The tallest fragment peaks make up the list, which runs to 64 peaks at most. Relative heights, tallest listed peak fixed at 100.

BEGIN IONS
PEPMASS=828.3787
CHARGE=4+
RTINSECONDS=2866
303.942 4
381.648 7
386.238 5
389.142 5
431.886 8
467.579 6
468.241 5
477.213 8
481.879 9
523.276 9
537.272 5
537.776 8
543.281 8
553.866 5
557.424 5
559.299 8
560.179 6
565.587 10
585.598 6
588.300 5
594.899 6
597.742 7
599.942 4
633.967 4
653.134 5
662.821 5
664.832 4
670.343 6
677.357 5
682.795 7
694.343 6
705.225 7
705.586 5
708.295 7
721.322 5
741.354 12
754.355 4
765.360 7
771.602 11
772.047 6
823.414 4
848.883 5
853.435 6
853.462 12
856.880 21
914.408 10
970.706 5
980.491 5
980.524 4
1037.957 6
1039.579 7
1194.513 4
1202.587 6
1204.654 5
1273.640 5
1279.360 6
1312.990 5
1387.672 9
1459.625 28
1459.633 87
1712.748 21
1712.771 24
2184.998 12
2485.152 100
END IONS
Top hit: FPPLGGGGGIGYEANPGVPPATMSGSM[Oxidation]MGSDMVR, very low; FPPLGGGGGIGYEANPGVPPATMSGSMM[Oxidation]GSDMVR, very low; FPPLGGGGGIGYEANPGVPPATMSGSMMGSDM[Oxidation]VR, very low; FPPLGGGGGIGYEANPGVPPATM[Oxidation]SGSMMGSDMVR, very low
Explained peaks (first sequence):
853.462: b10
1387.672: b15
1202.587: b13
1273.640: b14

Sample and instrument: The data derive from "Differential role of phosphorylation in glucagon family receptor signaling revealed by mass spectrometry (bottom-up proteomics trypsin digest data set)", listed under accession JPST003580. Organism: Homo sapiens. Sample details: strain: FreeStyle 293-F; material: cells; treatment: biotinylated GCGR antagonist; dose: 1 µM; time: 10 min. Digestion enzyme: trypsin.